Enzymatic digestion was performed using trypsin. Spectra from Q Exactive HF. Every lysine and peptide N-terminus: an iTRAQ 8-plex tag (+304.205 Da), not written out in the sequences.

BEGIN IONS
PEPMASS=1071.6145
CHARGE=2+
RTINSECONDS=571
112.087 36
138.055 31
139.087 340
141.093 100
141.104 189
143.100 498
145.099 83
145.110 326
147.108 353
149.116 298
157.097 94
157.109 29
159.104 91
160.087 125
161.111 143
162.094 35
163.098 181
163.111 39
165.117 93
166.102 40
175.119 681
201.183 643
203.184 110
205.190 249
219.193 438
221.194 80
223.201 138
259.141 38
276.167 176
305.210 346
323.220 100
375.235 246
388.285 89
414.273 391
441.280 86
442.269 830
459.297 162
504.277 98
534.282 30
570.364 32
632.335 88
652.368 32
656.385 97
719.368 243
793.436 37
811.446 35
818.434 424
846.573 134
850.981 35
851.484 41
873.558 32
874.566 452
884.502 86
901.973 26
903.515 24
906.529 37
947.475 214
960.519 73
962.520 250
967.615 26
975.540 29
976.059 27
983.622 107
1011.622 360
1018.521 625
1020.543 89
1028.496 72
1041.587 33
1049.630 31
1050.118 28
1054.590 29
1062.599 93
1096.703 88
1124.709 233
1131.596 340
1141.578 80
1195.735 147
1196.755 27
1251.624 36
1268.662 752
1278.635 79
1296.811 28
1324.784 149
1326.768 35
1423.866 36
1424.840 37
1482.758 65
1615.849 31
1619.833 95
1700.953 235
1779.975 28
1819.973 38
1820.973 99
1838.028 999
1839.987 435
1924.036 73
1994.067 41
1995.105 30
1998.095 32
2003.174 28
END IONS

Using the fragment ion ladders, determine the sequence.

The precursor ion at m/z 1071.6145 carries charge 2+, so its neutral mass is 2141.214 Da.

y ions: C-terminus first, starting mass water plus a proton (19.018):
y1 175.119: +156.101 = R
y2 276.167: +101.048 = T
y3 375.235: +99.068 = V
y4 504.277: +129.042 = E
y5 632.335: +128.058 = Q
y6 719.368: +87.033 = S
y7 818.434: +99.066 = V
y8 947.475: +129.041 = E
y9 1018.521: +71.046 = A
y10 1131.596: +113.075 = L/I
y11 1268.662: +137.066 = H
y12 1700.953: +432.291 = K(+304.21)
Interval from the last y ion to the full peptide (MH+): 441.27 = H with the terminal +304.21

In the b series, reading runs from the N-terminus and begins at a proton (1.007):
b1 442.269: +441.262 = H with the terminal +304.21
b2 874.566: +432.297 = K(+304.21)
b3 1011.622: +137.056 = H
b4 1124.709: +113.087 = L/I
b5 1195.735: +71.026 = A
b6 1324.784: +129.049 = E
b7 1423.866: +99.082 = V

The peptide in the match is HKHIAEVSQEVTR, at 2141.217 Da by calculation. Telling L from I takes more than these masses.

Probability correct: 99%
Peak labels: 112.087 (Imm-R-NH3); 157.109 (y1-H2O); 175.119 (y1); 259.141 (y2-NH3); 276.167 (y2); 305.210 (cleaved tag); 375.235 (y3); 414.273 (a1); 442.269 (b1); 504.277 (y4); 570.364 (internal-KH); 632.335 (y5); 719.368 (y6); 818.434 (y7); 846.573 (a2); 850.981 (y12++); 851.484 (y12++ iso1); 874.566 (b2); 884.502 (b10++); 947.475 (y8); 975.540 (b12-H2O++); 976.059 (b12-NH3++); 983.622 (a3); 1011.622 (b3); 1018.521 (y9); 1062.599 (prec-H2O++); 1124.709 (b4); 1131.596 (y10); 1195.735 (b5); 1251.624 (y11-NH3); 1268.662 (y11); 1324.784 (b6); 1423.866 (b7); 1700.953 (y12)